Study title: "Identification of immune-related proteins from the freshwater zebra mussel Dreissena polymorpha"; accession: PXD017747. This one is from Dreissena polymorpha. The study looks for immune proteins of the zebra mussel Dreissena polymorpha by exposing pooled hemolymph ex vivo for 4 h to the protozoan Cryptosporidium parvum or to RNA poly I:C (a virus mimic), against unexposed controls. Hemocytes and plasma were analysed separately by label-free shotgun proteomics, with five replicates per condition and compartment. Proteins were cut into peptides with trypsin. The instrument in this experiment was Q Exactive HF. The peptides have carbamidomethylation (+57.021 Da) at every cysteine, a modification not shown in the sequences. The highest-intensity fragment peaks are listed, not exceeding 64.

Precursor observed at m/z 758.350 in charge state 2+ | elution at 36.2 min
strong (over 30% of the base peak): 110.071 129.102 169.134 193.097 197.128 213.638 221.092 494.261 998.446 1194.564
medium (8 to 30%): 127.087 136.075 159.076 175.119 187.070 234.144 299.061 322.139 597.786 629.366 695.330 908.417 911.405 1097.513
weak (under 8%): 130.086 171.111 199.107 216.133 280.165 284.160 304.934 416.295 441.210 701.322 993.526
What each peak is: {"234.144": "y2+", "494.261": "y4+", "695.330": "y6+", "911.405": "y8+", "998.446": "y9+", "1097.513": "y10+", "1194.564": "y11+", "597.786": "y11++", "221.092": "b2+", "322.139": "b3+", "908.417": "b9+", "129.102": "y1-H2O+", "130.086": "y1-NH3+", "216.133": "y2-H2O+", "193.097": "a2+", "169.134": "internal PV-CO", "171.111": "internal TP-CO", "197.128": "internal PV", "199.107": "internal TP", "284.160": "internal PVS", "136.075": "immonium Y"}
Shortlist:
1) GYTPVSSESNPYSK, near certain
PTMs: none
Formula: C66H98N16O25
Monoisotopic mass: 1514.6889 Da
Intensity explained: 76%
Cleavages seen: 9 of 13
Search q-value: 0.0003
Precursor neutral mass: 1514.685 Da
Order not fixed by the main ion series: G1-Y2, S7-E8, P11-Y12, S13-K14